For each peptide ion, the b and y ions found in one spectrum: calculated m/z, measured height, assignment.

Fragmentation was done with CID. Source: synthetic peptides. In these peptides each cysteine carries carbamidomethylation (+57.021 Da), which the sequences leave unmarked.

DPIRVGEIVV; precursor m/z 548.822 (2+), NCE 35
213.087	2	b2
217.155	6	y2
326.171	1	b3
330.239	2	y3
384.206	1	b7²⁺
440.748	41	b8²⁺
459.281	2	y4
482.272	7	b4
490.282	100	b9²⁺
491.308	41	y9²⁺
516.303	2	y5
581.341	4	b5
615.371	3	y6
638.362	3	b6
767.405	11	b7
771.472	3	y7
880.489	51	b8
979.557	12	b9

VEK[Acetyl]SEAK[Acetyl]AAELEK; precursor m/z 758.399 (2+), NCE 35
229.118	2	b2
276.155	5	y2
389.239	18	y3
399.224	32	b3
415.735	3	y7²⁺
486.256	6	b4
499.761	9	b9²⁺
518.282	34	y4
589.319	42	y5
615.298	10	b5
644.343	100	y11²⁺
660.356	63	y6
685.346	1	b12²⁺
686.336	11	b6
708.864	11	y12²⁺
830.462	38	y7
856.441	29	b7
901.499	43	y8
927.478	25	b8
998.515	31	b9
1030.542	30	y9
1117.573	82	y10
1127.558	22	b10
1240.642	16	b11
1287.679	14	y11
1369.685	21	b12

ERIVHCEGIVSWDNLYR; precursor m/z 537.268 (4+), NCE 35
175.119	3	y1
226.137	1	y3²⁺
283.158	6	y4²⁺
338.182	33	y2
340.672	8	y5²⁺
365.519	2	b9³⁺
398.541	7	b10³⁺
427.552	19	b11³⁺
433.711	24	y6²⁺
451.266	17	y3
462.721	2	b7²⁺
477.227	12	y7²⁺
489.578	35	b12³⁺
491.232	7	b8²⁺
498.303	3	b4
526.762	3	y8²⁺
527.921	14	b13³⁺
547.774	34	b9²⁺
565.309	32	y4
565.935	17	b14³⁺
583.304	2	y9²⁺
597.308	100	b10²⁺
603.630	32	b15³⁺
620.974	1	y15³⁺
635.362	2	b5
640.824	70	b11²⁺
657.984	3	b16³⁺
673.007	4	y16³⁺
676.336	1	y11²⁺
680.336	30	y5
733.864	25	b12²⁺
756.351	2	y12²⁺
791.378	20	b13²⁺
848.399	26	b14²⁺
866.416	5	y6
904.941	3	b15²⁺
953.448	3	y7

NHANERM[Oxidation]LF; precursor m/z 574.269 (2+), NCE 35
252.109	33	b2
279.170	1	y2
323.146	11	b3
361.670	2	b6²⁺
426.206	12	y3
435.188	19	b7²⁺
437.189	4	b4
448.718	1	y7²⁺
491.730	70	b8²⁺
517.248	29	y8²⁺
566.232	100	b5
582.307	6	y4
711.349	5	y5
722.333	3	b6
825.392	28	y6
896.429	51	y7

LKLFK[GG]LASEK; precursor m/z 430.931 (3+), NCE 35
147.113	9	y1
217.616	3	y4²⁺
242.186	25	b2
251.673	2	b4²⁺
274.158	6	y5²⁺
276.155	8	y2
355.270	12	b3
363.187	78	y3
372.742	93	b5²⁺
395.227	74	y6²⁺
434.225	3	y4
464.803	58	b7²⁺
468.761	18	y7²⁺
502.339	42	b4
508.319	22	b8²⁺
525.303	40	y8²⁺
547.309	100	y5
572.840	17	b9²⁺
589.351	60	y9²⁺
744.477	16	b5
789.446	3	y6
857.561	2	b6

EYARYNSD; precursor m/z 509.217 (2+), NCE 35
221.077	100	y2
293.113	18	b2
335.120	18	y3
399.182	9	b6²⁺
442.698	64	b7²⁺
444.696	27	y7²⁺
498.183	91	y4
520.251	18	b4
654.284	64	y5
725.321	64	y6
797.358	27	b6

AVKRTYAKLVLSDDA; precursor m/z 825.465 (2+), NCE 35
320.109	2	y3
407.141	4	y4
430.740	6	y8²⁺
455.309	3	b4
459.780	3	b8²⁺
516.322	12	b9²⁺
520.225	12	y5
547.790	1	y10²⁺
556.357	2	b5
565.856	20	b10²⁺
619.293	6	y6
622.398	58	b11²⁺
665.914	20	b12²⁺
676.364	2	y12²⁺
719.420	8	b6
723.427	71	b13²⁺
732.377	8	y7
740.412	6	y13²⁺
780.941	100	b14²⁺
789.946	10	y14²⁺
790.457	17	b7
860.472	6	y8
918.552	23	b8
931.509	3	y9
1031.636	24	b9
1130.704	46	b10
1195.620	2	y11
1243.788	8	b11

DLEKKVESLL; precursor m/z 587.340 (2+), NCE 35
229.118	44	b2
245.186	20	y2
332.218	7	y3
357.213	4	b6²⁺
358.161	14	b3
408.763	7	y7²⁺
421.735	11	b7²⁺
461.261	4	y4
465.251	23	b8²⁺
473.284	52	y8²⁺
486.256	9	b4
521.793	97	b9²⁺
529.826	100	y9²⁺
560.329	8	y5
614.351	14	b5
688.424	37	y6
713.419	25	b6
816.519	57	y7
842.462	43	b7
929.494	38	b8
945.562	33	y8
1042.578	10	b9

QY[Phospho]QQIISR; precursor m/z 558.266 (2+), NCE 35
175.119	4	y1
262.151	65	y2
372.096	6	b2
375.235	100	y3
488.319	25	y4
500.154	7	b3
616.378	10	y5
628.213	2	b4
741.297	7	b5
744.436	11	y6
854.381	18	b6
941.413	2	b7
987.466	1	y7